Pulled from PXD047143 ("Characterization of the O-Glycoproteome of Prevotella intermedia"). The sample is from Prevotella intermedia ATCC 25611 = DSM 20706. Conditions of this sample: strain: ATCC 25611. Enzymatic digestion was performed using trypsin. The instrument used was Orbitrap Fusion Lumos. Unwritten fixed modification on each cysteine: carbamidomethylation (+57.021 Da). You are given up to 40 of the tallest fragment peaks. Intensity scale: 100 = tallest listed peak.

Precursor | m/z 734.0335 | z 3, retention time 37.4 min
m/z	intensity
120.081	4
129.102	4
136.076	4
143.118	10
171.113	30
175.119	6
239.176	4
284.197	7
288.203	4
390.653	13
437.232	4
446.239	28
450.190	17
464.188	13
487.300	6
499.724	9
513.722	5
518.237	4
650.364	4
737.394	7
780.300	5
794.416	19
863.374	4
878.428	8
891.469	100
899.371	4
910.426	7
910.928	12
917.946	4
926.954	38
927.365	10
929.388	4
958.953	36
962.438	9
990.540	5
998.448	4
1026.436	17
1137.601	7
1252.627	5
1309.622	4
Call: VALPPGEHM[Oxidation]DFVPGSYAQIR
Estimated probability: 99%
Chemical formula: C99H150N26O29S | Theoretical neutral mass: 2199.0783 Da | Precursor error: +0.2 ppm | Matched intensity: 74% | Taxon: Prevotella intermedia | Neutral mass: 2199.079 Da | Order not shown by the fragments: V1-A2, P5-M9, A17-Q18
Ions assigned:
| m/z | ion |
|---|---|
| 120.08 | F immonium |
| 136.08 | Y immonium |
| 143.12 | a2 |
| 171.11 | b2 |
| 175.12 | y1 |
| 284.20 | b3 |
| 288.20 | y2 |
| 437.23 | y8-H2O++ |
| 446.24 | y8++ |
| 487.30 | y4 |
| 518.24 | int. PPGEH |
| 650.36 | y5 |
| 737.39 | y6 |
| 794.42 | y7 |
| 878.43 | y16-CH4SO++ |
| 891.47 | y8 |
| 910.43 | y16++ |
| 910.93 | y16++ 13C |
| 926.95 | y17-CH4SO++ |
| 958.95 | y17++ |
| 990.54 | y9 |
| 1137.60 | y10 |
| 1252.63 | y11 |
| 1309.62 | b12 |